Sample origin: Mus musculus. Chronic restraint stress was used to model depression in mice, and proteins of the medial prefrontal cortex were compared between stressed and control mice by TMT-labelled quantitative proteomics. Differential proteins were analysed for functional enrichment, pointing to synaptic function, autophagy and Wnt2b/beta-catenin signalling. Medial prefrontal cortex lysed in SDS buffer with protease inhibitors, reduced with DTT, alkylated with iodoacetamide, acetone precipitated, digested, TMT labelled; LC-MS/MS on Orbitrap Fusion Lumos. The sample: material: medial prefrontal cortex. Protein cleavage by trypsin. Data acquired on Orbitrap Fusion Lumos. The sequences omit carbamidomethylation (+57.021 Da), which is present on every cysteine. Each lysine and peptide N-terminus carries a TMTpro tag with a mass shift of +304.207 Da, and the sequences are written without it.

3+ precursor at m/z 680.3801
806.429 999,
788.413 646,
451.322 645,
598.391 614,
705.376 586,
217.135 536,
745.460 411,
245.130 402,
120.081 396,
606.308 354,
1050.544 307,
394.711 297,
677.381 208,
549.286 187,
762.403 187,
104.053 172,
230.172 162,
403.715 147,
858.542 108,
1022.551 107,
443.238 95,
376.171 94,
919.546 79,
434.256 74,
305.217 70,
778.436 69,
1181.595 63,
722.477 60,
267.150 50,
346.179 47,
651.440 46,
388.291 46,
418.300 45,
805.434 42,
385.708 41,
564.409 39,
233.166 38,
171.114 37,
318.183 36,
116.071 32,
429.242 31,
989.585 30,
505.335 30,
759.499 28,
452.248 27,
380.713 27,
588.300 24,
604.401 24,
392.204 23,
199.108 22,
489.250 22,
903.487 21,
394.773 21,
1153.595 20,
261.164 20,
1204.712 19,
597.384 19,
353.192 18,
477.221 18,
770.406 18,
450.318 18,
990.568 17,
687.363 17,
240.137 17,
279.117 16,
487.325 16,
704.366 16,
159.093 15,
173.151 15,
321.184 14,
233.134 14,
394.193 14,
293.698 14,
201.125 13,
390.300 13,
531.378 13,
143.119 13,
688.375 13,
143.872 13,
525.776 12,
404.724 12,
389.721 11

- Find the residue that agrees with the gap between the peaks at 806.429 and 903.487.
  The residue mass of proline (P) is 97.053, which matches the gap of 97.058.

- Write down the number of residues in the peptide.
  12 residues long.

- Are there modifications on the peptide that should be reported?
  The answer is no.

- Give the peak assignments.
  y1 at 451.322 | y2 at 598.391 | y3 at 745.460 | y4 at 858.542 | y5 at 989.585 | b1 at 434.256 | b2 at 549.286 | b3 at 606.308 | b4 at 705.376 | b5 at 806.429 | b6 at 903.487 | b7 at 1050.544 | b8 at 1181.595 | b3-H2O at 588.300 | b4-H2O at 687.363 | b5-H2O at 788.413 | a4 at 677.381 | a7 at 1022.551 | a8 at 1153.595 | int. TP-CO at 171.114 | int. TP at 199.108 | int. VT at 201.125 | int. PF-CO at 217.135 | int. PF at 245.130 | int. FM at 279.117 | int. TPF at 346.179 | int. PFM at 376.171 | int. FMI at 392.204 | int. TPFM at 477.221 | imm M at 104.053 | imm F at 120.081 | cleaved tag at 305.217

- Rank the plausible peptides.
  EDGVTPFMIFFK
Probability: 99%
Probable second peptide in the scan: ISVSDLINGIASLK [z=3] - b2 at 505.335 | y2 at 564.409 | b3 at 604.401 | y3 at 651.440 | y4 at 722.477 | b6 at 919.546